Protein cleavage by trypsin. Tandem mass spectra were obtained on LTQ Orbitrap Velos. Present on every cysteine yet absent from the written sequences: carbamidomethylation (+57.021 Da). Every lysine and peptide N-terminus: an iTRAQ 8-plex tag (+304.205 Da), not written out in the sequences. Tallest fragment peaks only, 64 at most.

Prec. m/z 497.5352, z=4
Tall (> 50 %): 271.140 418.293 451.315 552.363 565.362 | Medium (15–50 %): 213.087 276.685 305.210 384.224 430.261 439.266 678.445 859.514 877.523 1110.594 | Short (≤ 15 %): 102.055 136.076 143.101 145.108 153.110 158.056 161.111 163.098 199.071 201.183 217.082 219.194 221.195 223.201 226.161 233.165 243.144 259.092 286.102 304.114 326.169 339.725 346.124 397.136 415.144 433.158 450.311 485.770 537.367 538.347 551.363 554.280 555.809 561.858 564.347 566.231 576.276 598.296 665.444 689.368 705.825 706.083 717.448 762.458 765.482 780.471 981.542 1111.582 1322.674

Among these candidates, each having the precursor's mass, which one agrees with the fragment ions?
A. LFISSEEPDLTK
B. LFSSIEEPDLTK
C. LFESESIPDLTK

Candidate A.

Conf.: 0.99
Peak labels: {"102.055": "Imm-E", "199.071": "int(SE-H2O)", "213.087": "int(PD)", "217.082": "int(SE)", "226.161": "y1++", "259.092": "int(EE)", "276.685": "y2++", "286.102": "int(SSE-H2O)", "304.114": "int(SSE)", "305.210": "tag ion", "326.169": "int(PDL)", "346.124": "int(SEE)", "418.293": "b1", "430.261": "y5-H2O++", "439.266": "y5++", "451.315": "y1", "537.367": "a2", "552.363": "y2", "565.362": "b2", "665.444": "y3", "678.445": "b3", "762.458": "y4-H2O", "765.482": "b4", "780.471": "y4", "859.514": "y5-H2O", "877.523": "y5", "981.542": "b6", "1110.594": "b7", "1322.674": "b9"}